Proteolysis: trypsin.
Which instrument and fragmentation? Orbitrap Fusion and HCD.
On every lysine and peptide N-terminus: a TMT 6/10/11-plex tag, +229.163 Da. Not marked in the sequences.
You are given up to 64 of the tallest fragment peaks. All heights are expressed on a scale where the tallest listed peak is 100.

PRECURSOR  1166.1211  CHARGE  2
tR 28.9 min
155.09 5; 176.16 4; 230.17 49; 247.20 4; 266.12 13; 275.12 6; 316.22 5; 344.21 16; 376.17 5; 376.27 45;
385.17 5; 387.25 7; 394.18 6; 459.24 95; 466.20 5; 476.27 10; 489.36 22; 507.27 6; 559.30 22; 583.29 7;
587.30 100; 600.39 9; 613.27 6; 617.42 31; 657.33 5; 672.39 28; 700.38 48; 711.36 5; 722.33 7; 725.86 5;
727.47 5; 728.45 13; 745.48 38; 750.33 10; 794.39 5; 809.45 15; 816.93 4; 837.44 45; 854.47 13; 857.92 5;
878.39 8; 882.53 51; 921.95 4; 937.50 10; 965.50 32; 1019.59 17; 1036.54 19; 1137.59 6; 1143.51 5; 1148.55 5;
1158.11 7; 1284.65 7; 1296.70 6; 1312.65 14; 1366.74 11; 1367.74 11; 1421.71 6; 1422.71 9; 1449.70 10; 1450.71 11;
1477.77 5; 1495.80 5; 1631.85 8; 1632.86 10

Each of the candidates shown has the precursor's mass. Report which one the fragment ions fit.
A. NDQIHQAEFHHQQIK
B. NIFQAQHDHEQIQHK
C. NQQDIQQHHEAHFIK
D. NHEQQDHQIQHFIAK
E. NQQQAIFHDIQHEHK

NDQIHQAEFHHQQIK, labeled A. Count the b and y ions that match: 20 for A, 4 for B, 4 for C, 2 for D and 2 for E.

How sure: confident
Peak labels: 230.17 cleaved tag | 266.12 int(HQ) | 275.12 int(HH) | 316.22 a1 | 344.21 b1 | 376.27 y1 | 394.18 int(HQQ) | 459.24 b2 | 466.20 int(HQAE) | 489.36 y2 | 507.27 int(QIHQ) | 559.30 a3 | 583.29 b8 2+ | 587.30 b3 | 600.39 y3-NH3 | 617.42 y3 | 672.39 a4 | 700.38 b4 | 727.47 y4-H2O | 728.45 y4-NH3 | 745.48 y4 | 809.45 a5 | 837.44 b5 | 857.92 b12 2+ | 882.53 y5 | 921.95 b13 2+ | 937.50 a6 | 965.50 b6 | 1019.59 y6 | 1036.54 b7 | 1148.55 b8-NH3 | 1284.65 a9 | 1312.65 b9 | 1366.74 y9 | 1367.74 y9 iso1 | 1421.71 a10 | 1422.71 a10 iso1 | 1449.70 b10 | 1450.71 b10 iso1 | 1477.77 y10-NH3 | 1631.85 y11 | 1632.86 y11 iso1